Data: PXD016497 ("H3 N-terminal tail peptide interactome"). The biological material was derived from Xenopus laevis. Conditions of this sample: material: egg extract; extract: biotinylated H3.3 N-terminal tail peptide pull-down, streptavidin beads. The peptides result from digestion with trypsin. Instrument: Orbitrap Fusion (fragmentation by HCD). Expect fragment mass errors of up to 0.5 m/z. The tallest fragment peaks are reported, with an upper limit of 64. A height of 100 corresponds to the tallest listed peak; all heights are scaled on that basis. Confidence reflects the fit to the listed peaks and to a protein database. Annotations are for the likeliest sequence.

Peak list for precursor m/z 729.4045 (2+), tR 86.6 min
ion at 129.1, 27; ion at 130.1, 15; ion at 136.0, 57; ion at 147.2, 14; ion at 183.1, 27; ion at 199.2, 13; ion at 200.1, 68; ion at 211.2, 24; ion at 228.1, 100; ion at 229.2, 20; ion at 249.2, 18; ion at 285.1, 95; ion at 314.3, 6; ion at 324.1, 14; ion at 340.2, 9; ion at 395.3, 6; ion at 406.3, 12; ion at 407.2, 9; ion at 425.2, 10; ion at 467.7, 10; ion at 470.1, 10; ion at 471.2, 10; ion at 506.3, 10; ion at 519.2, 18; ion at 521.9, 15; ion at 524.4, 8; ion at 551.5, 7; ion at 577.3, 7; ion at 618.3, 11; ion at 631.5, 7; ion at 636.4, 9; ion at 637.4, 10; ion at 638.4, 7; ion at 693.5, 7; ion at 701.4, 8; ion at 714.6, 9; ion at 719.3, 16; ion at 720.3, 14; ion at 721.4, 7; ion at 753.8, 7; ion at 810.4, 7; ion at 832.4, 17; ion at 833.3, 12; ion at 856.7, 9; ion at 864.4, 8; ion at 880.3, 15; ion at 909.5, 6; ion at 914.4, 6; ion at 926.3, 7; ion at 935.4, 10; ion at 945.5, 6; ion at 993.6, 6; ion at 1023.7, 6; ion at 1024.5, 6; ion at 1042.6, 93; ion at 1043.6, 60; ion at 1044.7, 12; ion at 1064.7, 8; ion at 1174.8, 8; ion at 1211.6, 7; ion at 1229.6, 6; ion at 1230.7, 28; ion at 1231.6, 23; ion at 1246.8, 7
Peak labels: 147.2 (y1), 406.3 (y4), 519.2 (y5), 618.3 (y6), 719.3 (y7), 832.4 (y8), 945.5 (y9), 1042.6 (y10), 521.9 (y10++), 1230.7 (y12), 228.1 (b2), 285.1 (b3), 129.1 (y1-H2O), 701.4 (y7-H2O), 200.1 (a2), 833.3 (y8 iso1), 1043.6 (y10 iso1), 1231.6 (y12 iso1)
Best match: NLGMPIITVLGDSK
Match confidence: 0.99
PTMs: none | Chemical formula: C64H112N16O20S | Calculated monoisotopic mass: 1456.7960 Da | Mass error: -1.0 ppm | Share of listed intensity explained: 55% | Bond coverage: 10 of 13 | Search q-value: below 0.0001 | Precursor neutral mass: 1456.794 Da | Residues the ladder does not order: N1-L2, G11-S13